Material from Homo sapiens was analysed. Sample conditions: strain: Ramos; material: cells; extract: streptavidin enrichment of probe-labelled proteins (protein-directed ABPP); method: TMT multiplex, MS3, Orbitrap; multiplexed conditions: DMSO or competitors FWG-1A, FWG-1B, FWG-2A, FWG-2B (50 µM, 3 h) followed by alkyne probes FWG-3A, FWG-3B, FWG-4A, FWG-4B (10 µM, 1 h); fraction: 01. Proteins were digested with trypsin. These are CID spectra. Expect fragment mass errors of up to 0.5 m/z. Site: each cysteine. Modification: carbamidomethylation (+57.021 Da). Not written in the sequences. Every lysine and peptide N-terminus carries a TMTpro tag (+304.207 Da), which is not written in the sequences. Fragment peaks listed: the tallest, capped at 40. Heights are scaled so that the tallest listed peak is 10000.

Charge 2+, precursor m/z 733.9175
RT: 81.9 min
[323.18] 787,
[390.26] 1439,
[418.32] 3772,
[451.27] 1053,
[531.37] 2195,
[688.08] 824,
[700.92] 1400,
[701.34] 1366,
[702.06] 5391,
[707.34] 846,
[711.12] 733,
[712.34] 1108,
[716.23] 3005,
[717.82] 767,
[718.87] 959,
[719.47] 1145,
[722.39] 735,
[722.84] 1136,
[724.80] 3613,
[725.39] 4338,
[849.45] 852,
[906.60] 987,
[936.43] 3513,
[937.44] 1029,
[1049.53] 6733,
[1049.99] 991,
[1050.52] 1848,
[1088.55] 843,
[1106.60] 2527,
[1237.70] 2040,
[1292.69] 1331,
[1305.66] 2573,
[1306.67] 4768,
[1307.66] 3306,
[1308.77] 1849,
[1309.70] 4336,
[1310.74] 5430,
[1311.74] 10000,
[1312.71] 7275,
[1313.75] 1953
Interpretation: LLSNSSSLWR - firm
Modifications: only the fixed ones | Chemical formula: C59[13C]7H108N16[15N]2O19 | Calculated monoisotopic mass: 1465.8214 Da | Mass error: -0.6 ppm | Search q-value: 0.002 | Protein: Threonine--tRNA ligase, mitochondrial (TARS2, Q9BW92) | Taxon: Homo sapiens | Precursor neutral mass: 1465.820 Da
Peak labels: y7 at 849.45, y8 at 936.43, y9 at 1049.53, b1 at 418.32, b2 at 531.37, b6 at 906.60, b8 at 1106.60, b9 at 1292.69, b8-H2O at 1088.55, a1 at 390.26, p-H2O²⁺ at 725.39, y8 iso1 at 937.44